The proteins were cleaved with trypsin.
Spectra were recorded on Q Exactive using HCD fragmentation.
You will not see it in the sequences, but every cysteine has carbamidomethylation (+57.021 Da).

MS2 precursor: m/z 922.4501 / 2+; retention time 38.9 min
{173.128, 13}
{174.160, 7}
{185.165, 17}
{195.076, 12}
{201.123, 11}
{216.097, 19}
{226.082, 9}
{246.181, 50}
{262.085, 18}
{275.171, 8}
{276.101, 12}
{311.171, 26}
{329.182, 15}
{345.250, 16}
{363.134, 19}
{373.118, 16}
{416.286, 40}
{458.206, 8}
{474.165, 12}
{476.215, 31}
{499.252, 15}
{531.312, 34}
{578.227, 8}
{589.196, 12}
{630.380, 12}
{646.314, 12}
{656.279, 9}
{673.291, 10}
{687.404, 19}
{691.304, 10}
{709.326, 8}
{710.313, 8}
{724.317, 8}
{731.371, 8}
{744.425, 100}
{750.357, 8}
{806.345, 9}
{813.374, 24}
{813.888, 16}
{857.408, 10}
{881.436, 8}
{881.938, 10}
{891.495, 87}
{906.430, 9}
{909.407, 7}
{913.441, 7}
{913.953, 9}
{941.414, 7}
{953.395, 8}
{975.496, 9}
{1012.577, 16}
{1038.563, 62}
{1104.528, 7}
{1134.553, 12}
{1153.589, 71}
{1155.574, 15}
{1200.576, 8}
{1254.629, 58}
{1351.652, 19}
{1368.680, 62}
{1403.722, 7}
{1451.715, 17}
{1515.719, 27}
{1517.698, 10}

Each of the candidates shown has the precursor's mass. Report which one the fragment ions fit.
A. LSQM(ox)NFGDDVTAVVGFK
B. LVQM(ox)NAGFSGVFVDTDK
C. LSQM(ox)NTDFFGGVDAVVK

C, namely LSQM(ox)NTDFFGGVDAVVK. Ion types: b and y; matched: 6 for A, 0 for B and 19 for C.

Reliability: 0.99
Assigned peaks:
m/z 246.181: y2
m/z 345.250: y3
m/z 416.286: y4
m/z 531.312: y5
m/z 630.380: y6
m/z 687.404: y7
m/z 744.425: y8
m/z 891.495: y9
m/z 1038.563: y10
m/z 1153.589: y11
m/z 1254.629: y12
m/z 1368.680: y13
m/z 1515.719: y14
m/z 201.123: b2
m/z 329.182: b3
m/z 476.215: b4
m/z 691.304: b6
m/z 806.345: b7
m/z 953.395: b8
m/z 1351.652: y13-NH3
m/z 1451.715: y14-CH4SO
m/z 813.374: y15-H2O^2
m/z 813.888: y15-NH3^2
m/z 311.171: b3-H2O
m/z 458.206: b4-H2O
m/z 673.291: b6-H2O
m/z 173.128: a2
m/z 913.441: precursor-H2O^2
m/z 216.097: SQ internal
m/z 262.085: M(ox)N internal
m/z 276.101: QM(ox) internal
m/z 363.134: SQM(ox) internal